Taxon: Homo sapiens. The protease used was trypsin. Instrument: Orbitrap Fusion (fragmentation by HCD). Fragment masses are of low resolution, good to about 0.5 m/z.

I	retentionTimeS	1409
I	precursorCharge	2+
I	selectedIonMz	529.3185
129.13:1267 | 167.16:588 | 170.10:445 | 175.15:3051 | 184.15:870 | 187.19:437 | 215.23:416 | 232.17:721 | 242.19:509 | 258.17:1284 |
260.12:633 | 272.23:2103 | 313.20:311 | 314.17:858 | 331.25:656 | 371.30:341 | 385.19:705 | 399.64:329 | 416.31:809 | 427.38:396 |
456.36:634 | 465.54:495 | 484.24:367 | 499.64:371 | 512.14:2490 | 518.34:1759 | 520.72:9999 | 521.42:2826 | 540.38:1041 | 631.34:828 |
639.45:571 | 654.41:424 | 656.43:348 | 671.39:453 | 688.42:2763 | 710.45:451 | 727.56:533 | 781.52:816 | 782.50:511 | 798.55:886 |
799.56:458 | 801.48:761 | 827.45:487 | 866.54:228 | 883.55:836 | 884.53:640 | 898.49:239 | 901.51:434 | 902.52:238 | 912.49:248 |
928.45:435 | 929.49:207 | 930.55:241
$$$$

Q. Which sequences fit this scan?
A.
- QMAAVLLRR: 0.99

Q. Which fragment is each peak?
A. 175.15 [y1+]; 232.17 [a2+]; 242.19 [b2-H2O+]; 260.12 [b2+]; 314.17 [b3-NH3+]; 385.19 [b4-NH3+]; 427.38 [y3-NH3+]; 484.24 [b5-NH3+]; 520.72 [precursor-H2O++]; 540.38 [y4-NH3+]; 639.45 [y5-NH3+]; 656.43 [y5+]; 781.52 [y7-NH3+]; 782.50 [y7-NH3+ 13C]; 798.55 [y7+]; 799.56 [y7+ 13C]; 866.54 [b8-NH3+]; 883.55 [b8+]; 912.49 [y8-NH3+]

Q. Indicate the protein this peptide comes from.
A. Importin-5 (IPO5, O00410), residues 60 to 68.

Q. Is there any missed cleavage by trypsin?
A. 1 altogether: after R8.

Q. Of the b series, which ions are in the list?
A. b2 and b8.